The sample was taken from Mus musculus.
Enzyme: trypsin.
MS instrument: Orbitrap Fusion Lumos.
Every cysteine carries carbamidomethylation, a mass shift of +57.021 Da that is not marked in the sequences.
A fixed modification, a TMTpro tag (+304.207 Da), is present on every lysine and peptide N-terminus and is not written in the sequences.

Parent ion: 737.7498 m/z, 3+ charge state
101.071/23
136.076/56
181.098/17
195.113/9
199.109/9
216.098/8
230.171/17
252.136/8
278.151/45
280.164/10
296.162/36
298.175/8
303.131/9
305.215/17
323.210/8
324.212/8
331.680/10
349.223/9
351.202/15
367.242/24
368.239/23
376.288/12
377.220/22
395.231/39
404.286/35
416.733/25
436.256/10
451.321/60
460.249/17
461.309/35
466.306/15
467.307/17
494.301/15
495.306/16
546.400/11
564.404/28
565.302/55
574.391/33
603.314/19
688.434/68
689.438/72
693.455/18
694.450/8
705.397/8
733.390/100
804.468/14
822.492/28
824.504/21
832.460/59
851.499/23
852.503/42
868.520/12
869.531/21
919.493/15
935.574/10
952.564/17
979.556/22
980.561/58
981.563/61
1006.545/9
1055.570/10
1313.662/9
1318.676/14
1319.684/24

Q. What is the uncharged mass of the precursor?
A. The value is 2210.228 Da, the product of (m/z − 1.00728) and 3.

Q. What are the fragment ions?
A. y1 +K (451.32), y2 +L (564.40), y3 +E (693.46), y4 +E (822.49), y5 +I (935.57), b1 +M (436.26), b2 +E (565.30), b4 +PA (733.39), b5 +V (832.46), b6 +S (919.49), y2-H2O (546.40), a4 (705.40), a5 (804.47), int SSQ (303.13), immonium Q (101.07), intact tag (305.22)

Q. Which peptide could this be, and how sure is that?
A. MEPAVSSQAAIEELK 0.99

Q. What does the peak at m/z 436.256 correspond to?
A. At m/z 436.256 the ion is b1, which denotes the first residue (M), charge 1+.

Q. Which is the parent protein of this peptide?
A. SH3 domain-containing kinase-binding protein 1 (Sh3kbp1, Q8R550), residues 643 to 657.

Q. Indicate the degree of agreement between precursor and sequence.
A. The deviation from the calculated m/z of 737.7444 is +7.3 ppm.

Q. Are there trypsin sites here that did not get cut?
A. Zero missed sites.